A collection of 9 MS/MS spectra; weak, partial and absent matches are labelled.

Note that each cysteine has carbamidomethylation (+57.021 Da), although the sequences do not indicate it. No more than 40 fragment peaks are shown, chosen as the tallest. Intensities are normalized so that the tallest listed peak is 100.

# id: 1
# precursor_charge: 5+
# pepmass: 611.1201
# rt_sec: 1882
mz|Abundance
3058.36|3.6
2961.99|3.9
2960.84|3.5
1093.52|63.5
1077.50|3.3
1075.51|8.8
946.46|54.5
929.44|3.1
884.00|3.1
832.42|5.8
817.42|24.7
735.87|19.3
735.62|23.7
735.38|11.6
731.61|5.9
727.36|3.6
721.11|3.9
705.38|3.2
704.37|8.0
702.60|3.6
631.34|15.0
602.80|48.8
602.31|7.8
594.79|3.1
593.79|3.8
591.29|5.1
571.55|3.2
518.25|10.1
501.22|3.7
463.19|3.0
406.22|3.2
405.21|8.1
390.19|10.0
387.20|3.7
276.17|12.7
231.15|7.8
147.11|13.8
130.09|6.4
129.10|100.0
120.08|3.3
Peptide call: not identified
Neutral mass: 3050.564 Da

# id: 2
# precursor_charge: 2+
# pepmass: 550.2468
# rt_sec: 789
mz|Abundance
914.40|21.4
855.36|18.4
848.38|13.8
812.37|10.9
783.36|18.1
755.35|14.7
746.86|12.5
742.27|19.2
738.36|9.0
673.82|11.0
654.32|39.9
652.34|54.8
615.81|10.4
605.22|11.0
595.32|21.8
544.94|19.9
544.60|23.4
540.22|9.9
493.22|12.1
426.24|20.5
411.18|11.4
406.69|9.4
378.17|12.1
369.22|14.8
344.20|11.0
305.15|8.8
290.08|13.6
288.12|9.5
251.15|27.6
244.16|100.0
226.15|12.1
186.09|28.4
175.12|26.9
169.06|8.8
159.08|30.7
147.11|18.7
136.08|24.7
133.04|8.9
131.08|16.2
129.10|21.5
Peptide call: ANMESTYQR
Chance of being right: 0.85
Protein match: Intermediate filament protein ifb-1 (ifb-1, Q19289) | Location: 327-335 | Taxon: Caenorhabditis elegans | Neutral mass: 1098.479 Da
Annotation: imm(Y) 136.08; b2-NH3 169.06; y1 175.12; b2 186.09; y5 654.32; y6 783.36; y7 914.40

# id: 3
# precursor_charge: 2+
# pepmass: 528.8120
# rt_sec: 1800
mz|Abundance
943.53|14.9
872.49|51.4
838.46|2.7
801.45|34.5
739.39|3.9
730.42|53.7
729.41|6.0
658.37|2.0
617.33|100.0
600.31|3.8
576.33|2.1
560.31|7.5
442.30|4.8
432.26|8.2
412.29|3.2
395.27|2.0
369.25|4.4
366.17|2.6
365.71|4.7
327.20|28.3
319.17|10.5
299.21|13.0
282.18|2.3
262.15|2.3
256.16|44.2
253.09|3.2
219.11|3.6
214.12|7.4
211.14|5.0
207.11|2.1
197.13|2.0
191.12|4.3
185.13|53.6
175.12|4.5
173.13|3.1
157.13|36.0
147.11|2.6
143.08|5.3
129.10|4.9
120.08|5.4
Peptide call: LAAAIGQIGSR
Chance of being right: 0.90
Neutral mass: 1055.609 Da
Annotation: int. AA 143.08; a2 157.13; y1 175.12; b2 185.13; int. AAA 214.12; b3 256.16; y2 262.15; a4 299.21; y3 319.17; b4 327.20; y7²⁺ 365.71; y4 432.26; y5 560.31; y6-NH3 600.31; y6 617.33; y7 730.42; y8 801.45; y9 872.49; y10 943.53

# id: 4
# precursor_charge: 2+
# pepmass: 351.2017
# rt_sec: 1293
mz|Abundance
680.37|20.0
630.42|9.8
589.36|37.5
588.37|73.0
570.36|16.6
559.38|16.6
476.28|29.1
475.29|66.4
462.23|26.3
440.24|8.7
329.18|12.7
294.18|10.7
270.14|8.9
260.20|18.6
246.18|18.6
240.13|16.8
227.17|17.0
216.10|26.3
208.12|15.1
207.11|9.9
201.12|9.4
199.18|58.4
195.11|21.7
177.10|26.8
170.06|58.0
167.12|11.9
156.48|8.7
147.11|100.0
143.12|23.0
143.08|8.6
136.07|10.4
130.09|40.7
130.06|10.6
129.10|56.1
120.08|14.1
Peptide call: no confident match
Neutral mass: 700.389 Da

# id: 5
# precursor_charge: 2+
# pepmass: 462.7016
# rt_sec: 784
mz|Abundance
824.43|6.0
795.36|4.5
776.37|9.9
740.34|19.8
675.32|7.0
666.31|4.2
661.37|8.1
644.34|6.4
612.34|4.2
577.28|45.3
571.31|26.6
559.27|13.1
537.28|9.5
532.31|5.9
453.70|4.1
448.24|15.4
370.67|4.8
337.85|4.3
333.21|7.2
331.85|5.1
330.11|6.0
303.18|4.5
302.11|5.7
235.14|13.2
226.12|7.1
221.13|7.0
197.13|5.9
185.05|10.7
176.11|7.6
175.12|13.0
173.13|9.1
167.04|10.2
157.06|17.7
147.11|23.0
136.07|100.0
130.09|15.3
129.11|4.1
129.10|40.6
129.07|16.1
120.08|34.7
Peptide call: not identified
Neutral mass: 923.389 Da

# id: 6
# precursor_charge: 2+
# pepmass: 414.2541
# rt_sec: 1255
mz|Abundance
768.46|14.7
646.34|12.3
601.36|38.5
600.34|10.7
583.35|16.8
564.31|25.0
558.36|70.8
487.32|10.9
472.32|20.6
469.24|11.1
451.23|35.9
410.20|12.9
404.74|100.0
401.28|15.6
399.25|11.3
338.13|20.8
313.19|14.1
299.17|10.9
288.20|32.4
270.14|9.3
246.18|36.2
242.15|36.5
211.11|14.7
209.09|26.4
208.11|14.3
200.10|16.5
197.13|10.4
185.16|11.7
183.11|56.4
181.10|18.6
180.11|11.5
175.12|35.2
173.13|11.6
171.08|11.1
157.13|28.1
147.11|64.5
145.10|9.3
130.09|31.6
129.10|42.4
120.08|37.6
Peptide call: no peptide assigned
Neutral mass: 826.494 Da

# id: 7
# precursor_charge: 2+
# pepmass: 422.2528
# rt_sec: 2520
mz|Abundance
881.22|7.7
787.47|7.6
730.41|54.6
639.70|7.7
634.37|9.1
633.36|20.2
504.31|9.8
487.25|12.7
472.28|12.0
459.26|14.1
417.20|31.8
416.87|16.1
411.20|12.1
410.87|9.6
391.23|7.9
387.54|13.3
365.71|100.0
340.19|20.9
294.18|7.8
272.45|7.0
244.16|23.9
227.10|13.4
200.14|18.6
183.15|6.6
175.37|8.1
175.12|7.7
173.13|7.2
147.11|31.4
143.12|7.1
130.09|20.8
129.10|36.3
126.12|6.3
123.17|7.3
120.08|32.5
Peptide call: IPELFPK
Chance of being right: 0.98
Protein match: F-box domain-containing protein (CELE_Y32B12B.2, Q9XX35) | Location: 534-540 | Taxon: Caenorhabditis elegans | Neutral mass: 842.491 Da
Annotation: imm(F) 120.08; y1-H2O 129.10; y1-NH3 130.09; y1 147.11; a2 183.15; int. PE 227.10; y2 244.16; b3 340.19; y6²⁺ 365.71; y3 391.23; y4 504.31; y5 633.36; y6 730.41

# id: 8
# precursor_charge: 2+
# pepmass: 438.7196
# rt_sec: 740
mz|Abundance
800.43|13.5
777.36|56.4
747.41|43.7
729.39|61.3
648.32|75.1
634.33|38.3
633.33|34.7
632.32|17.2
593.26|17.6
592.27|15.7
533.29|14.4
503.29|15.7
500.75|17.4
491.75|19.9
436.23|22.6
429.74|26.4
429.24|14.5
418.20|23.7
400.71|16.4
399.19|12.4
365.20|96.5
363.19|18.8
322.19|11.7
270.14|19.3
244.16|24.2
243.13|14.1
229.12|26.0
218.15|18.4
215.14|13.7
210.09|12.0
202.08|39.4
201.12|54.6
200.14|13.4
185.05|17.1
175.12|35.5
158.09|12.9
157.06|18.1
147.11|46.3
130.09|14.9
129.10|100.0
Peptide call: VEDGLSEK
Chance of being right: 0.90
Protein match: Mitochondrial elongation factor G2 (fusm-2, Q95Y73) | Location: 525-532 | Taxon: Caenorhabditis elegans | Neutral mass: 875.425 Da
Annotation: y1-H2O 129.10; y1-NH3 130.09; y1 147.11; a2 201.12; b2 229.12; y3 363.19; y5 533.29; y6 648.32; y7 777.36

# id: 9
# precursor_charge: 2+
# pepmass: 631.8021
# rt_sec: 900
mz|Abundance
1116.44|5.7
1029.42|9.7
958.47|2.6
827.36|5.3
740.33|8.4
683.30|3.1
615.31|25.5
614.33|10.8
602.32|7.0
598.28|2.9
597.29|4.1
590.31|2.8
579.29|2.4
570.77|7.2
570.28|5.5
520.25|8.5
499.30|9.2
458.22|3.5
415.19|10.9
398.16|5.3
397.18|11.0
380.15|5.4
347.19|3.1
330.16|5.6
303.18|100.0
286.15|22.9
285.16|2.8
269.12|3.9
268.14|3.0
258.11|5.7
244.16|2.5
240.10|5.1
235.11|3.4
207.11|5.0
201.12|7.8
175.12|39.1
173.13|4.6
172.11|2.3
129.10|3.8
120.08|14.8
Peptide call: not identified
Neutral mass: 1261.590 Da

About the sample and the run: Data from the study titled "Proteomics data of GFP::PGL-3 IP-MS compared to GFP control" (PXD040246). Origin (species): Caenorhabditis elegans. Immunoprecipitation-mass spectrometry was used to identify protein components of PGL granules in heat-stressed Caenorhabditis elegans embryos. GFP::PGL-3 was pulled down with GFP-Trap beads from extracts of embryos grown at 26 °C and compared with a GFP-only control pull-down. Experimental condition: material: embryos; treatment: heat stress (26 °C); extract: GFP-Trap immunoprecipitation. Digested with trypsin. Instrument: Orbitrap Exploris 480, HCD.